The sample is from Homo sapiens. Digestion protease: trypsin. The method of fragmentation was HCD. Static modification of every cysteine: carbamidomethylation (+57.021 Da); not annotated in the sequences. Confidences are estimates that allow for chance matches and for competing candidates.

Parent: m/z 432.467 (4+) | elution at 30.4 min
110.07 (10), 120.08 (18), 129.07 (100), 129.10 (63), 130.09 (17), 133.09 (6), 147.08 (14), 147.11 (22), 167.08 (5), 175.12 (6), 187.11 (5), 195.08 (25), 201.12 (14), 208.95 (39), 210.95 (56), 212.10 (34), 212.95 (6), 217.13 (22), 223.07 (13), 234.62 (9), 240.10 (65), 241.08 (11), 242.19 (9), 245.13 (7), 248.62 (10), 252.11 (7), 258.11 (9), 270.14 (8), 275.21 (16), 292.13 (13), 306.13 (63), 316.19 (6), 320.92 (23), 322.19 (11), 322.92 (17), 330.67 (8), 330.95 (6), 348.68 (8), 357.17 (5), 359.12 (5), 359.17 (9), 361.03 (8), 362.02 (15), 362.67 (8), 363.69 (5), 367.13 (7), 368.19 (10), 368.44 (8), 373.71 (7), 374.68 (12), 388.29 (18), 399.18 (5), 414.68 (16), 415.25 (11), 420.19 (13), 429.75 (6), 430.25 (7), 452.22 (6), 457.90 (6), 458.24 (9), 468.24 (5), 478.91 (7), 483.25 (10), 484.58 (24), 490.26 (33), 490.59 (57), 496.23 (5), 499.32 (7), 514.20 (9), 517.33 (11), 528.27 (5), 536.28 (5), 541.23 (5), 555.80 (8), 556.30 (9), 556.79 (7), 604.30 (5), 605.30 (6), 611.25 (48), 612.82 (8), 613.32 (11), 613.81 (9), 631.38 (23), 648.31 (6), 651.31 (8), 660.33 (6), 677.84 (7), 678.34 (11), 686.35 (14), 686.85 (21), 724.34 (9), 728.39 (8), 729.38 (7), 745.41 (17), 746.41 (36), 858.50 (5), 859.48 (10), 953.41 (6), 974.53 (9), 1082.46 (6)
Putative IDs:
1. EQPFNHDIN[Deamidated]NELKK [likely, 80%]
2. EQPFNHDINNELKK at M+1 [unlikely, 10%]
3. EQPFN[Deamidated]HDINNELKK [unlikely, 5%]
Source protein: Inactive peptidyl-prolyl cis-trans isomerase FKBP6 (FKBP6, O75344)
Location: 282-295
Species: Homo sapiens
Observed mass: 1725.839 Da
What each peak is (top candidate): 147.11 = y1, 275.21 = y2, 388.29 = y3, 517.33 = y4, 631.38 = y5, 316.19 = y5 2+, 746.41 = y6, 373.71 = y6 2+, 859.48 = y7, 430.25 = y7 2+, 974.53 = y8, 556.30 = y9 2+, 613.32 = y10 2+, 686.85 = y11 2+, 458.24 = y11 3+, 490.59 = y12 3+, 368.19 = y12 4+, 258.11 = b2, 129.10 = y1-H2O, 130.09 = y1-NH3, 499.32 = y4-H2O, 728.39 = y6-H2O, 729.38 = y6-NH3, 604.30 = y10-H2O 2+, 677.84 = y11-H2O 2+, 678.34 = y11-NH3 2+, 240.10 = b2-H2O, 241.08 = b2-NH3, 357.17 = int. NEL, 359.12 = int. N[Deamidated]NE, 359.17 = int. PFN, 367.13 = int. NHD, 399.18 = int. FNH, 496.23 = int. PFNH, 514.20 = int. FNHD, 611.25 = int. PFNHD, 724.34 = int. PFNHDI, 110.07 = H immonium, 120.08 = F immonium, 368.44 = y12 4+ iso1